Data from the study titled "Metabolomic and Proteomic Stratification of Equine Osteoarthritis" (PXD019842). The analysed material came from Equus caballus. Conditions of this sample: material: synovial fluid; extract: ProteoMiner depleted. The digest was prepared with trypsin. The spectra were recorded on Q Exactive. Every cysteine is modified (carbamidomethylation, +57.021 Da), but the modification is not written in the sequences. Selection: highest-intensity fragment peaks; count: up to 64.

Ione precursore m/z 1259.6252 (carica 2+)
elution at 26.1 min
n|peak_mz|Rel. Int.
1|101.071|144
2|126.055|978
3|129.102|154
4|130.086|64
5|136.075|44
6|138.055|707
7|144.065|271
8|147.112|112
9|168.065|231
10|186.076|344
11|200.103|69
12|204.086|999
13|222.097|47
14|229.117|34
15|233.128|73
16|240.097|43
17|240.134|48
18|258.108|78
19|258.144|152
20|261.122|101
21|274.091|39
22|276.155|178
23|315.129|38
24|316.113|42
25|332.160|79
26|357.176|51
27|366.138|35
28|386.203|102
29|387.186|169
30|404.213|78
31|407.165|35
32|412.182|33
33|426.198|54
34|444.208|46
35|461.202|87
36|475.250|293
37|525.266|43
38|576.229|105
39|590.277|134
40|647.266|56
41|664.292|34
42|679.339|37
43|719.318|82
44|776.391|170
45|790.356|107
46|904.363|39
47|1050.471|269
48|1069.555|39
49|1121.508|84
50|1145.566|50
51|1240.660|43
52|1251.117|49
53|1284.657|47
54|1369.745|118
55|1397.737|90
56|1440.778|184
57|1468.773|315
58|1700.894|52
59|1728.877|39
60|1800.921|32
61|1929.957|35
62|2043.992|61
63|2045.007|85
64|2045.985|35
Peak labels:
147.112: y1 +K
276.155: y2 +E
404.213: y3 +Q
475.250: y4 +A
590.277: y5 +D
719.318: y6 +E
790.356: y7 +A
1050.471: y9 +PY
1121.508: y10 +A
1145.566: y20++
229.117: b2 +ID
357.176: b3 +Q
444.208: b4 +S
1069.555: b9
1284.657: b11 +SQ
1397.737: b12 +L
1468.773: b13 +A
1728.877: b15 +PY
2043.992: b18 +AED
129.102: y1-H2O
130.086: y1-NH3
258.144: y2-H2O
386.203: y3-H2O
387.186: y3-NH3
426.198: b4-H2O
525.266: b5-H2O
1369.745: a12
1440.778: a13
1700.894: a15
1251.117: p-NH3++
315.129: DAQ internal
316.113: AED internal
332.160: APY internal
461.202: PYAE internal
576.229: PYAED internal
647.266: PYAEDA internal
101.071: imm(Q)
136.075: imm(Y)
2045.007: b18 13C
Best hit: IDQSVEQLRSQLAPYAEDAQEK (confidence 0.99)
Mods: none; Chemical formula: C107H172N30O40; Theoretical neutral mass: 2517.2347 Da; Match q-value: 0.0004; Protein match: Apolipoprotein A-IV (APOA4, F6RZ27); Residues: 215-236; Protein's organism: Equus caballus; Neutral mass: 2517.236 Da